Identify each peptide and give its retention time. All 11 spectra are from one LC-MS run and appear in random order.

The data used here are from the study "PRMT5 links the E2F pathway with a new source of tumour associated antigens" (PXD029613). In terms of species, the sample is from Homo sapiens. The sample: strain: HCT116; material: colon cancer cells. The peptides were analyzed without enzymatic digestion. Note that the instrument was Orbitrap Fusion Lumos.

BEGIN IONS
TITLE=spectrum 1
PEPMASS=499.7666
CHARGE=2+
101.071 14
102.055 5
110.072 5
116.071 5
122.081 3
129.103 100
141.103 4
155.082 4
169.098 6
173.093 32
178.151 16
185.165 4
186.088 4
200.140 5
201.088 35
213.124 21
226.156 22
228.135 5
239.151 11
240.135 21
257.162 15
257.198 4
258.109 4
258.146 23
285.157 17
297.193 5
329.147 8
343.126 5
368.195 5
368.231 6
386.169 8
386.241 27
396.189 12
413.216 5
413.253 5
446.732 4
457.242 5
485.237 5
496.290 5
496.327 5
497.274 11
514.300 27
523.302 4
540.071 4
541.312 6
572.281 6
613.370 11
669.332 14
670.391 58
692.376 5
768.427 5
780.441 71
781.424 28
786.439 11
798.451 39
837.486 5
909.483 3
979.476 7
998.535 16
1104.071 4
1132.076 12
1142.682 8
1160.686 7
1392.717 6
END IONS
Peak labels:
mz,ion
258.146,y3
386.241,y4
514.300,y5
613.370,y6
670.391,y7
798.451,y8
201.088,b2
329.147,b3
386.169,b4
485.237,b5
909.483,b9
240.135,y3-H2O
368.231,y4-H2O
497.274,y5-NH3
781.424,y8-NH3
446.732,b9-NH3++
173.093,a2
457.242,a5
998.535,precursor
285.157,int. QGV
297.193,int. KPA
413.216,int. QGVQ
413.253,int. GVQK
101.071,immonium Q
102.055,immonium E
Candidate: AEQGVQKPAA (prob. 99%)
Retention time: 26.6 min

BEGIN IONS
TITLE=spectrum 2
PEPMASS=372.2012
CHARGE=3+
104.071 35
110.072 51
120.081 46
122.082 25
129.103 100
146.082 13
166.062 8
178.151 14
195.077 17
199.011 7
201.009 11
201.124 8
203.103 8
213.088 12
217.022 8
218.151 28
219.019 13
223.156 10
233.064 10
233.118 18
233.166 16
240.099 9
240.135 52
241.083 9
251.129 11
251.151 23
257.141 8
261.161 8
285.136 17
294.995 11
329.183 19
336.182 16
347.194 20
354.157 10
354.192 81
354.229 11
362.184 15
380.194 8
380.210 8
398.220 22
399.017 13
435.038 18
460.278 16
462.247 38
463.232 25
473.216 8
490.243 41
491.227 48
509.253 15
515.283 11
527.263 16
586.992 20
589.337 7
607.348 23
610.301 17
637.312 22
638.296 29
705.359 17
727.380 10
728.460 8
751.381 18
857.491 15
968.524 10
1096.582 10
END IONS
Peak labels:
mz,ion
218.151,y2
347.194,y3
460.278,y4
607.348,y5
857.491,y7
201.124,y2-NH3
329.183,y3-H2O
589.337,y5-H2O
727.380,y6-NH3
968.524,y8-H2O
240.099,b2-H2O
241.083,b2-NH3
490.243,b4-H2O
491.227,b4-NH3
637.312,b5-H2O
638.296,b5-NH3
751.381,b6-NH3
362.184,int. ELH-H2O
380.194,int. ELH
398.220,int. LHF
527.263,int. ELHF
110.072,immonium H
120.081,immonium F
Candidate: QELHFIEKA (prob. 99%)
Retention time: 42.3 min

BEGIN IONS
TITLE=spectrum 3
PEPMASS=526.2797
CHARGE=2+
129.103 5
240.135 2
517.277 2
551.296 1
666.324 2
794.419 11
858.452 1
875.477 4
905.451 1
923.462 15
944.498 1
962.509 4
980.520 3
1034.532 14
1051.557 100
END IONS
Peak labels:
mz,ion
551.296,y5
666.324,y6
794.419,y7
923.462,y8
875.477,b7
962.509,b8
905.451,y8-H2O
240.135,b2-H2O
858.452,b7-NH3
944.498,b8-H2O
517.277,precursor-H2O++
1051.557,precursor
Candidate: KEKDRFASA (prob. 99%)
Retention time: 23.7 min

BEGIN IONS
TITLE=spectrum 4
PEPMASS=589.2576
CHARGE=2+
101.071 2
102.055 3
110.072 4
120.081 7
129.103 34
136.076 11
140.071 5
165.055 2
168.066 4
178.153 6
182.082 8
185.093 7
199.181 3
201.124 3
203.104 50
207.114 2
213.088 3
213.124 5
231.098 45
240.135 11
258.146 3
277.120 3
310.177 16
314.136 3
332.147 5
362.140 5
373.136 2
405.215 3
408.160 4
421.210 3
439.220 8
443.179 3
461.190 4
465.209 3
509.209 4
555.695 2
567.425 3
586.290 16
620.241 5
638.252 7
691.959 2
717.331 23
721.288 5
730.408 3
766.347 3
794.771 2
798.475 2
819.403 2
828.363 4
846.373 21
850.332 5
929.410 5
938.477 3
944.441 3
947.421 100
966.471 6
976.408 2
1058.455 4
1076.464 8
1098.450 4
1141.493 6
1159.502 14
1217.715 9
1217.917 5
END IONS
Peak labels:
mz,ion
182.082,y1
310.177,y2
439.220,y3
586.290,y4
717.331,y5
846.373,y6
947.421,y7
1076.464,y8
231.098,b2
332.147,b3
461.190,b4
421.210,y3-H2O
828.363,y6-H2O
929.410,y7-H2O
465.209,y7-H2O++
1058.455,y8-H2O
213.088,b2-H2O
314.136,b3-H2O
443.179,b4-H2O
721.288,b6-H2O
850.332,b7-H2O
203.104,a2
240.135,int. EK-H2O
258.146,int. EK
277.120,int. FE
362.140,int. TEM
405.215,int. FEK
408.160,int. EMF
509.209,int. TEMF
102.055,immonium E
120.081,immonium F
136.076,immonium Y
Candidate: TETEMFEKY (prob. 99%)
Retention time: 52.2 min

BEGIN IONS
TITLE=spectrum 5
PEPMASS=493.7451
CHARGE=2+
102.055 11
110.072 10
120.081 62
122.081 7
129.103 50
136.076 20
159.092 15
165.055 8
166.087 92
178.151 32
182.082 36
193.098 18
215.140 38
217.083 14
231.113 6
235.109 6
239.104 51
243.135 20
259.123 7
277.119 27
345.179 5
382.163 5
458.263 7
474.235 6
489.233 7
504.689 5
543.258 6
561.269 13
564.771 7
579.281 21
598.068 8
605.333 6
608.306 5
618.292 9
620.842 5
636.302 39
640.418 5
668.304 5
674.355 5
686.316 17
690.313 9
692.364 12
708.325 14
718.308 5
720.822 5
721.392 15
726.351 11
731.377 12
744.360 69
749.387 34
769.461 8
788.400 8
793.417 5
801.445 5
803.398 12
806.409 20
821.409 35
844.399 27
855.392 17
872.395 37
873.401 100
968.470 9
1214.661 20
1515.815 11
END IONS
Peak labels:
mz,ion
166.087,y1
382.163,y3
744.360,y6
873.401,y7
243.135,b2
458.263,b4
605.333,b5
692.364,b6
821.409,b7
277.119,y2-H2O
726.351,y6-H2O
855.392,y7-H2O
674.355,b6-H2O
803.398,b7-H2O
215.140,a2
793.417,a7
217.083,int. SE
235.109,int. SF
102.055,immonium E
120.081,immonium F
Candidate: LEKSFSEF (prob. 99%)
Further peaks fit a co-eluting peptide: KTDGSFIGY/2 at m/z 494.24, with y1 182.082, y2 239.104, b3 345.179, b5 489.233, b6 636.302, b7 749.387, b8 806.409
Retention time: 52.3 min

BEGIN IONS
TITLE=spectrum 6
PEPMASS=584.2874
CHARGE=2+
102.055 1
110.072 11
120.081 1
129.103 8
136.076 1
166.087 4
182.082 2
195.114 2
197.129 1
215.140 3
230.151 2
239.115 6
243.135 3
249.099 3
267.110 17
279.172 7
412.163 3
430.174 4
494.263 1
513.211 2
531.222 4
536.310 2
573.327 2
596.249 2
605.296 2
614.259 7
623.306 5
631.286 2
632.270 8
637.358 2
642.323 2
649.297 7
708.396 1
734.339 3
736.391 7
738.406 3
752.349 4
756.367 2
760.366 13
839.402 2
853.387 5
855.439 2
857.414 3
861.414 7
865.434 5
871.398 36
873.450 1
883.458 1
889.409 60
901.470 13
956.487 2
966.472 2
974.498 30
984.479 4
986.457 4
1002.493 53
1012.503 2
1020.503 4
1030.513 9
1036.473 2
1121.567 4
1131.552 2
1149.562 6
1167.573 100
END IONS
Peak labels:
mz,ion
166.087,y1
279.172,y2
536.310,y4
637.358,y5
738.406,y6
901.470,y7
1030.513,y8
267.110,b2
430.174,b3
531.222,b4
632.270,b5
760.366,b6
889.409,b7
1002.493,b8
883.458,y7-H2O
1012.503,y8-H2O
249.099,b2-H2O
412.163,b3-H2O
513.211,b4-H2O
614.259,b5-H2O
871.398,b7-H2O
984.479,b8-H2O
239.115,a2
861.414,a7
974.498,a8
1167.573,precursor
215.140,int. EI-CO
230.151,int. TK
243.135,int. EI
494.263,int. YTTK
102.055,immonium E
110.072,immonium H
120.081,immonium F
136.076,immonium Y
Candidate: HEYTTKEIF (prob. 99%)
Retention time: 42.8 min

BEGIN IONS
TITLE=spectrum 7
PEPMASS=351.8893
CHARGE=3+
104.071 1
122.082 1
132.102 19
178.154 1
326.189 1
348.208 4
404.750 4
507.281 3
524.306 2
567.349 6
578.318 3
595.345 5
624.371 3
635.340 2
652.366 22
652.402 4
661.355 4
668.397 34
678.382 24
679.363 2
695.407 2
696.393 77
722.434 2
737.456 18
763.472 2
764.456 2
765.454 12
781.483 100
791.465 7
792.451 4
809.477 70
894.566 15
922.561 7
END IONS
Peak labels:
mz,ion
132.102,y1
524.306,b4
595.345,b5
696.393,b6
809.477,b7
922.561,b8
507.281,b4-NH3
578.318,b5-NH3
678.382,b6-H2O
679.363,b6-NH3
791.465,b7-H2O
792.451,b7-NH3
567.349,a5
668.397,a6
781.483,a7
894.566,a8
Candidate: RRPNATLIL (prob. 99%)
Retention time: 42.8 min

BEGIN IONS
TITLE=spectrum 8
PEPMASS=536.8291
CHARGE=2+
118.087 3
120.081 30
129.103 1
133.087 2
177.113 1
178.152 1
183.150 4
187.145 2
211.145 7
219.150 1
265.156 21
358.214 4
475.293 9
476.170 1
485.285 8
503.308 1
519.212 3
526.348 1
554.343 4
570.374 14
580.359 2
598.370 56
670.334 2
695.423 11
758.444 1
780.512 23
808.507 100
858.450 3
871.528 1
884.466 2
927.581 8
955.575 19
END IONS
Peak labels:
mz,ion
118.087,y1
265.156,y2
475.293,y4
485.285,b4
598.370,b5
695.423,b6
808.507,b7
955.575,b8
580.359,b5-H2O
570.374,a5
780.512,a7
927.581,a8
183.150,int. IP-CO
211.145,int. IP
358.214,int. PLF
120.081,immonium F
Candidate: RLNTIPLFV (prob. 99%)
Retention time: 75.2 min

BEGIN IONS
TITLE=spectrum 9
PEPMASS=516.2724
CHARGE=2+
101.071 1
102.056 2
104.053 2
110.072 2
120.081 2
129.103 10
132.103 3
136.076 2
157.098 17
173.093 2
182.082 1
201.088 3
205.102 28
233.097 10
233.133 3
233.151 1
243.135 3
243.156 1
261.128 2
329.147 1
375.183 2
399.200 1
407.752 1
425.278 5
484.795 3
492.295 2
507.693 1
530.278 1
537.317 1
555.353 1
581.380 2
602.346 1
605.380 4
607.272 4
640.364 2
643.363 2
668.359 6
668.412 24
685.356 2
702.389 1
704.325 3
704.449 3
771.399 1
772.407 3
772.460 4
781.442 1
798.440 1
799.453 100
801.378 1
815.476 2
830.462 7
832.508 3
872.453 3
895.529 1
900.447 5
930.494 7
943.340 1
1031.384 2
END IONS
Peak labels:
mz,ion
132.103,y1
425.278,y4
581.380,y5
668.412,y6
799.453,y7
930.494,y8
233.097,b2
607.272,b5
704.325,b6
801.378,b7
900.447,b8
781.442,y7-H2O
205.102,a2
872.453,a8
375.183,int. MSR
104.053,immonium M
Candidate: TMMSRPPVL (prob. 99%)
Retention time: 53.9 min

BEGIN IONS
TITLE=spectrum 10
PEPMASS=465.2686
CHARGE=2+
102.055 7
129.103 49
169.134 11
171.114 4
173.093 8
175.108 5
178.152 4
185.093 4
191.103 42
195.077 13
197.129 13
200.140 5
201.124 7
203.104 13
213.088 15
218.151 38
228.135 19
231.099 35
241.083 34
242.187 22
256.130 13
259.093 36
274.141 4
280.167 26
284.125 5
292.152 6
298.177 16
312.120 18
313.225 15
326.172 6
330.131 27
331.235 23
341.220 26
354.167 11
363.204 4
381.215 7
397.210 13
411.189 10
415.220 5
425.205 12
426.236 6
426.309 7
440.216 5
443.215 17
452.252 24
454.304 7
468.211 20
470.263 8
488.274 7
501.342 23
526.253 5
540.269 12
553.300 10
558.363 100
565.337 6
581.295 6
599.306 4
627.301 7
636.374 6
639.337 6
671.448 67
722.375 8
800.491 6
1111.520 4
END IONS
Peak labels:
mz,ion
218.151,y2
331.235,y3
501.342,y5
558.363,y6
671.448,y7
800.491,y8
259.093,b2
599.306,b6
200.140,y2-H2O
201.124,y2-NH3
313.225,y3-H2O
426.309,y4-H2O
241.083,b2-H2O
354.167,b3-H2O
411.189,b4-H2O
468.211,b5-H2O
581.295,b6-H2O
102.055,a1
231.099,a2
171.114,int. LG
228.135,int. LGG
242.187,int. LK
341.220,int. LGGI
Candidate: EELGGILKA (prob. 99%)
Further peaks fit a co-eluting peptide: EEALPVTTA/2 at m/z 465.74, with y2 191.103, y3 292.152, b3 330.131, b4 443.215, y5 488.274, b5 540.269, b6 639.337
Retention time: 57.9 min

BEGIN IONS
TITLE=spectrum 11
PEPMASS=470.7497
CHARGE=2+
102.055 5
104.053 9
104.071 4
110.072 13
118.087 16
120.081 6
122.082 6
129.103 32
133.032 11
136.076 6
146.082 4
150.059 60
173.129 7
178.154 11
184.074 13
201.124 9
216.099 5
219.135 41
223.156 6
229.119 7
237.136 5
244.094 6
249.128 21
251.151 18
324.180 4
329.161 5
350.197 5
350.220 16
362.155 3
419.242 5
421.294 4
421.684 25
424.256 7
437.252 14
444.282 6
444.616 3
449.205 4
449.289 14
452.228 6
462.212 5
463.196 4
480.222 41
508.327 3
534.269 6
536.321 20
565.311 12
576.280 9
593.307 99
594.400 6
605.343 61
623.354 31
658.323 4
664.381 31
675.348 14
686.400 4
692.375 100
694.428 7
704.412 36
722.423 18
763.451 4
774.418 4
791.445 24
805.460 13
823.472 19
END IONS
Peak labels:
mz,ion
150.059,y1
249.128,y2
244.094,b2
480.222,b4
593.307,b5
692.375,b6
791.445,b7
462.212,b4-H2O
463.196,b4-NH3
576.280,b5-NH3
675.348,b6-NH3
774.418,b7-NH3
216.099,a2
452.228,a4
565.311,a5
664.381,a6
763.451,a7
201.124,int. EV-CO
223.156,int. HL-CO
229.119,int. EV
237.136,int. VH
251.151,int. HL
350.220,int. VHL
449.289,int. VHLV
102.055,immonium E
104.053,immonium M
110.072,immonium H
Candidate: NEVHLVVM (prob. 99%)
Retention time: 57.7 min